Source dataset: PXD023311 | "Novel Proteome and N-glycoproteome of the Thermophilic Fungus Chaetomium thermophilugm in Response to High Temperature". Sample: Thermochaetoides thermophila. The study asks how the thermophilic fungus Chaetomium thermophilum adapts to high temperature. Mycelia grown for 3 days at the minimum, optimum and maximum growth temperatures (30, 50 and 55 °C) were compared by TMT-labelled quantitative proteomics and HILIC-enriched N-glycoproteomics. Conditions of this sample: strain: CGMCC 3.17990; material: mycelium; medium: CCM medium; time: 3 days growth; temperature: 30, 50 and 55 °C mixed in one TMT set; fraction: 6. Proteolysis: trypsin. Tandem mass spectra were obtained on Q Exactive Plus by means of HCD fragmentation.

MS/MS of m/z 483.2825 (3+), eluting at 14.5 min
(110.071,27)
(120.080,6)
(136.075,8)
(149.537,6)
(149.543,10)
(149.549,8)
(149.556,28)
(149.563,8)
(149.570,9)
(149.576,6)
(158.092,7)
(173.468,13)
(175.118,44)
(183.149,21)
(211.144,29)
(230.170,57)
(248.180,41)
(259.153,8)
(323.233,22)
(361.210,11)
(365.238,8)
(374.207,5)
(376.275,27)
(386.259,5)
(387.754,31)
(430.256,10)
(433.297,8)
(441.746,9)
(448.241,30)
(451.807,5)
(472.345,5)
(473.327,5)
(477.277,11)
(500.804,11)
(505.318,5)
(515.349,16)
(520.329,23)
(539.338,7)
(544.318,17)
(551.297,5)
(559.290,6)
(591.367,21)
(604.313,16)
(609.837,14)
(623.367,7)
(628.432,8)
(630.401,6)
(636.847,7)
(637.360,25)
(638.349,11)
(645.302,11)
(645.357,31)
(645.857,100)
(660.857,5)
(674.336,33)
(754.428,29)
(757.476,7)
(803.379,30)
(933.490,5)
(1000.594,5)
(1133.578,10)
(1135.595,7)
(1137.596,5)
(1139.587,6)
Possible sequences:
1. (tmt)-MSPEELK(tmt)R	0.99
Modifications: a TMT 6/10/11-plex tag on the N-terminus and a TMT 6/10/11-plex tag on K7
Calculated monoisotopic mass: 1446.8270 Da
Precursor mass error: -0.9 ppm
Intensity explained: 36%
Backbone bonds with an ion: 5 of 7
Protein's organism: Chaetomium thermophilum
Assigned peaks:
158.092: y1-NH3
175.118: y1
230.170: intact tag
323.233: y3^2
361.210: b1
387.754: y4^2
448.241: b2
477.277: parent-H2O^3
500.804: y6^2
515.349: y2-NH3
544.318: y7^2
628.432: y3-NH3
637.360: b7^2
674.336: b4
757.476: y4-NH3
803.379: b5
1000.594: y6